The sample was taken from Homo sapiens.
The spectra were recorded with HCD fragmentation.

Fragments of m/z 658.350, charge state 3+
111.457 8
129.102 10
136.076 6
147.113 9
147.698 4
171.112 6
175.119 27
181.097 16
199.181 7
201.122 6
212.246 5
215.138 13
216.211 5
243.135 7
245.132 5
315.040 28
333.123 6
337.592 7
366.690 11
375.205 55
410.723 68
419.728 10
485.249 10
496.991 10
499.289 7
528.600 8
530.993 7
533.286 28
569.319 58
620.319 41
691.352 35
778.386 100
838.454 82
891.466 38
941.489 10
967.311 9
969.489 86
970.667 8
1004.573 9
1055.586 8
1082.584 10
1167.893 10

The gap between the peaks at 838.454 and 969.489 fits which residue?
Gap of 131.035 observed, consistent with residue mass 131.040 for methionine (M).

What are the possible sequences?
1) RNIANPTAMLLSASNMLR	0.99

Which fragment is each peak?
175.119 is y1, 201.122 is internal LS, 245.132 is internal ML, 333.123 is internal SNM, 375.205 is b7-H2O^2, 410.723 is b8-H2O^2, 419.728 is b8^2, 485.249 is b9^2, 533.286 is y4, 569.319 is b5, 620.319 is y5, 691.352 is y6, 778.386 is y7, 838.454 is b8, 891.466 is y8, 969.489 is b9, 1082.584 is b10

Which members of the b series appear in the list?
b5, b8, b9 and b10.

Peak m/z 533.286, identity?
m/z 533.286 is due to y4, that is, the last 4 residues (NMLR), charge 1+.

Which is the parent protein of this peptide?
Isocitrate dehydrogenase [NAD] subunit beta, mitochondrial (IDH3B, O43837), residues 317 to 334.

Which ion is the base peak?
Ion y7 is the peak at m/z 778.386: the last 7 residues (SASNMLR), charge 1+.